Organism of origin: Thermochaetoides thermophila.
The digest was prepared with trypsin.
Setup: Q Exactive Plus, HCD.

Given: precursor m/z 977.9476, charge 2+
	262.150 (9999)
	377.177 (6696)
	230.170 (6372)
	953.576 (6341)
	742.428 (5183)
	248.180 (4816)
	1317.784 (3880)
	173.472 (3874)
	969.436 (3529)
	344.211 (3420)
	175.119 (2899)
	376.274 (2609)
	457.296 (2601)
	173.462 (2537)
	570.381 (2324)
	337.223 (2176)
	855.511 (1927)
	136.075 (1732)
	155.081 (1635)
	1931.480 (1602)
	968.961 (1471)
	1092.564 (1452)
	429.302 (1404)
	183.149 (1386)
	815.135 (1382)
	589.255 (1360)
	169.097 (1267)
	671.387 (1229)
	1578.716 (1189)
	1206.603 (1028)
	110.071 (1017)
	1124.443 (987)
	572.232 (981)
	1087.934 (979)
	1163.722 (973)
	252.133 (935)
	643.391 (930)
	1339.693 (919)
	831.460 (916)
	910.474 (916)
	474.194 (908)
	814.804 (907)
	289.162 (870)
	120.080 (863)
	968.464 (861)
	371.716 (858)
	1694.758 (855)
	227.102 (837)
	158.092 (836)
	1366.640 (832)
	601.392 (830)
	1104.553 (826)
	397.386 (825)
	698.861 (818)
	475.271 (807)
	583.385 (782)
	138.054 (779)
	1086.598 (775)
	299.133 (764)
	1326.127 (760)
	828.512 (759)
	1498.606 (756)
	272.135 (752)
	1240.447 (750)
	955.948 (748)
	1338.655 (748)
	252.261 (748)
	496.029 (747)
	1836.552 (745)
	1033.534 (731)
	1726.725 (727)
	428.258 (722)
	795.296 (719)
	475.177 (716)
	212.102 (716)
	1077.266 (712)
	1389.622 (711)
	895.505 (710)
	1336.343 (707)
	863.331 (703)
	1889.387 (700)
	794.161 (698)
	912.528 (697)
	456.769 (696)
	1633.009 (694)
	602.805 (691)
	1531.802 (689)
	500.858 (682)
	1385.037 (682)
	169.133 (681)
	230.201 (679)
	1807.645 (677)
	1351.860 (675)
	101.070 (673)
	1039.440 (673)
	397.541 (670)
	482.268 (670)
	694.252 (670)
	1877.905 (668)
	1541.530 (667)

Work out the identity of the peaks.
ion	m/z
y1 +R	175.119
y2 +S	262.150
y3 +D	377.177
y5 +PN[Deamidated]	589.255
y7 +NC[Carbamidomethyl]	863.331
y9 +FN	1124.443
y12 +LTC[Carbamidomethyl]	1498.606
b1 +[TMT6plex]-N	344.211
b2 +I	457.296
b3 +L	570.381
b5 +TC[Carbamidomethyl]	831.460
b7 +FN	1092.564
b8 +N	1206.603
b9 +C[Carbamidomethyl]	1366.640
b11 +PN[Deamidated]	1578.716
y1-NH3	158.092
y4-H2O	474.194
y4-NH3	475.177
y5-NH3	572.232
a2	429.302
parent-NH3++	969.436
immonium F	120.080
intact tag	230.170

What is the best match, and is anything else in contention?
[TMT6plex]-NILTC[Carbamidomethyl]FNNC[Carbamidomethyl]PN[Deamidated]DSR, probability 99%

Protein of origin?
GPI anchored serine-threonine rich protein (CTHT_0046300, G0S9L3, Chaetomium thermophilum), residues 57 to 70.

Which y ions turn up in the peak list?
y1, y2, y3, y5, y7, y9 and y12.

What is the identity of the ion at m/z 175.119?
m/z 175.119 is y1: the last residue (R), charge 1+.